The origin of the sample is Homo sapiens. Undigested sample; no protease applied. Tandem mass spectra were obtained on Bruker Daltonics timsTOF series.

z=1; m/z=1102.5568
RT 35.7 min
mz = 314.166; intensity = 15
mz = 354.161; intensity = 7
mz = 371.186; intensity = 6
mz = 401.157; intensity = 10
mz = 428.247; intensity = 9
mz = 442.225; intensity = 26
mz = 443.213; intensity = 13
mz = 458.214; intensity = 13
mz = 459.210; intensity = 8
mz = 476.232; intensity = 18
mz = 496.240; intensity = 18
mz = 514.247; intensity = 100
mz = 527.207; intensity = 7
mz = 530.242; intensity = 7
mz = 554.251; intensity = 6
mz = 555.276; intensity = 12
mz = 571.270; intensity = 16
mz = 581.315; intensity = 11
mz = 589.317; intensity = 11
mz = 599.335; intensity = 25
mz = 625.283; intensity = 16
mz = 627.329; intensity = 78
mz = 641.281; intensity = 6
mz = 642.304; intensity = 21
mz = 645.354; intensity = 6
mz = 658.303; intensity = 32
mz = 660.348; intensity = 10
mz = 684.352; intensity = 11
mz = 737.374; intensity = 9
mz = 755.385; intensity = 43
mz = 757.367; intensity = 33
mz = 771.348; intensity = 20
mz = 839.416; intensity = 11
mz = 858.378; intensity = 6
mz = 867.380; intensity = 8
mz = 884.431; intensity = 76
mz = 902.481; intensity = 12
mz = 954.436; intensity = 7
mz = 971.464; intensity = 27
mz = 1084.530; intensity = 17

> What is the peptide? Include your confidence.
1. AEIEAIQESL - confident, 99%

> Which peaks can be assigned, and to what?
514.25 = b(5)+, 627.33 = b(6)+, 884.43 = b(8)+, 755.39 = b(7)+, 971.46 = b(9)+, 442.23 = int. EAIQ, 599.34 = a(6)+, 476.23 = y(4)+, 496.24 = b(5)-H2O+, 1084.53 = precursor-H2O+, 314.17 = b(3)+, 443.21 = b(4)+, 902.48 = y(8)+, 589.32 = y(5)+, 660.35 = y(6)+, 737.37 = b(7)-H2O+, 954.44 = b(9)-NH3+, 371.19 = int. IQE

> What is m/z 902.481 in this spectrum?
Identity of m/z 902.481: y(8)+ - the last 8 residues (IEAIQESL), charge 1+.

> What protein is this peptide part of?
Insulin-like growth factor-binding protein 4 (IGFBP4, P22692), residues 104 to 113.

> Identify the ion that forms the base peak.
What appears at m/z 514.247 is b(5)+, namely the first 5 residues (AEIEA), charge 1+.